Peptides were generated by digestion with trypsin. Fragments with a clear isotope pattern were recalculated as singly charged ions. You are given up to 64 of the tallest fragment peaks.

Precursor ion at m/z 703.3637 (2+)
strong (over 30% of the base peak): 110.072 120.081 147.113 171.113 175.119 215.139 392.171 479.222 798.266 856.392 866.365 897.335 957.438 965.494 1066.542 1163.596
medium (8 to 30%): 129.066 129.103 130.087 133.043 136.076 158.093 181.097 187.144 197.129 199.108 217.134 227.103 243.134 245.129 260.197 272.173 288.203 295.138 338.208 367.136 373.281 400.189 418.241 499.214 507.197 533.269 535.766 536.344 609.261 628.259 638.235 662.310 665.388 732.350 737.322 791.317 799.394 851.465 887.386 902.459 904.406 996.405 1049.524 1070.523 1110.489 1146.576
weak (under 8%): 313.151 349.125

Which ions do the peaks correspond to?
y1 147.113
y2 260.197
y3 373.281
y4 536.344
y5 665.388
y8 965.494
y9 1066.542
y10 1163.596
b2 243.134
y1-H2O 129.103
y1-NH3 130.087
y9-NH3 1049.524
y10-NH3 1146.576
a2 215.139
int(PTN-H2O) 295.138
int(PTN) 313.151
int(PTNGE) 499.214
int(PTNGEE) 628.259
immonium Y 136.076

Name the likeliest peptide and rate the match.
* EIPTNGEEYLLK - 99%

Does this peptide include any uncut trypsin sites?
No site was missed.

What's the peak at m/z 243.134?
The peak at m/z 243.134 comes from b2, that is, the first 2 residues (EI), charge 1+.

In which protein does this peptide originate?
Gem-associated protein 2 (LOC118279846, A0A9R0DIQ2, Spodoptera frugiperda), residues 35 to 46; number of other genes with the same peptide: 2.